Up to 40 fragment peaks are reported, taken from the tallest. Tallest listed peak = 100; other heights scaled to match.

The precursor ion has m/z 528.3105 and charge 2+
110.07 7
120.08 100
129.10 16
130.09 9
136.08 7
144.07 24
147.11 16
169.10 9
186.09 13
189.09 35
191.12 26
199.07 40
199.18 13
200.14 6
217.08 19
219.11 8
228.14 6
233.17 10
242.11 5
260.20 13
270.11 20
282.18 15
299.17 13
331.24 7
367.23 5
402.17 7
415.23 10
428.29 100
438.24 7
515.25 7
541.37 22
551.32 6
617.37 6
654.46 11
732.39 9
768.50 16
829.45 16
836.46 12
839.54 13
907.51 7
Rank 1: DTANLIPALK [almost certain]
Mods: none
Precursor error: +4.0 ppm
Cleavages seen: 8 of 9
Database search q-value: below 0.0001
Source protein: Protein ATP12, mitochondrial (ATP12, P22135)
Taxon: Saccharomyces cerevisiae
Residues whose order the peaks leave open: D1-T2
Ions assigned: y1 (147.11) | y2 (260.20) | y3 (331.24) | y4 (428.29) | y5 (541.37) | y6 (654.46) | y7 (768.50) | y8 (839.54) | b2 (217.08) | b4 (402.17) | b5 (515.25) | y1-H2O (129.10) | y1-NH3 (130.09) | b2-H2O (199.07) | b3-H2O (270.11) | a2 (189.09) | internal PA (169.10) | internal AN (186.09) | internal NL-CO (200.14) | internal NL (228.14) | internal IPA (282.18) | internal ANL (299.17)

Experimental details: The sample was sourced from Saccharomyces cerevisiae. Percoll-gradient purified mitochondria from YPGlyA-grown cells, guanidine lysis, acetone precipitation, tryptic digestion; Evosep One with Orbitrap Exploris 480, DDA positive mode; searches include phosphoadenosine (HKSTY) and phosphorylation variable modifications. Sample conditions: material: mitochondria; genotype: fmp40 deletion; method: Orbitrap Exploris 480, DDA positive mode. Protease: trypsin. How were the ions fragmented? By HCD.